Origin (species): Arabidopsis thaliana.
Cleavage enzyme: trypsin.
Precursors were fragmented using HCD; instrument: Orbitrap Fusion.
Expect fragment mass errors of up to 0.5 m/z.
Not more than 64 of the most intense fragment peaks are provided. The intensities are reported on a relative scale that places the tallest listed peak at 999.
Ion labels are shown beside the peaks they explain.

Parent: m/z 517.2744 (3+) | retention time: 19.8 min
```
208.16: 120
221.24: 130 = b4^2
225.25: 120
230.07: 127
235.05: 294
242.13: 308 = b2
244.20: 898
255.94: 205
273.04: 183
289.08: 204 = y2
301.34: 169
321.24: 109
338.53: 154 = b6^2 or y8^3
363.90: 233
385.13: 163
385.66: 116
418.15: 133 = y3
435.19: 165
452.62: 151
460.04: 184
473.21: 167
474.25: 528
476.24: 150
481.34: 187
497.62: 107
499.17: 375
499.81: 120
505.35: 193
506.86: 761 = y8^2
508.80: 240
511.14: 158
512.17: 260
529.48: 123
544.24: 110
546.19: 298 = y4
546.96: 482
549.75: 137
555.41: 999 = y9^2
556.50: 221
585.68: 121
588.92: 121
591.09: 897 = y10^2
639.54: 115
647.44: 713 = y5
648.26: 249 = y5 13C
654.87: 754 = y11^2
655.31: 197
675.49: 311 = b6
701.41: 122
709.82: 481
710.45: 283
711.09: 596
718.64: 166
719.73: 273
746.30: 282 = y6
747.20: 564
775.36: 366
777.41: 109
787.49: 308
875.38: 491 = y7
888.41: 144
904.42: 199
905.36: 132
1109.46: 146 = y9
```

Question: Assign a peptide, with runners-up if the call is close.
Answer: LQKAPHEVTQENR
Reliability: near certain

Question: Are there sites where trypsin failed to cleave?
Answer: 1 missed: after K3.

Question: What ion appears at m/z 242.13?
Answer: The peak at m/z 242.13 comes from b2, that is, the first 2 residues (LQ), charge 1+.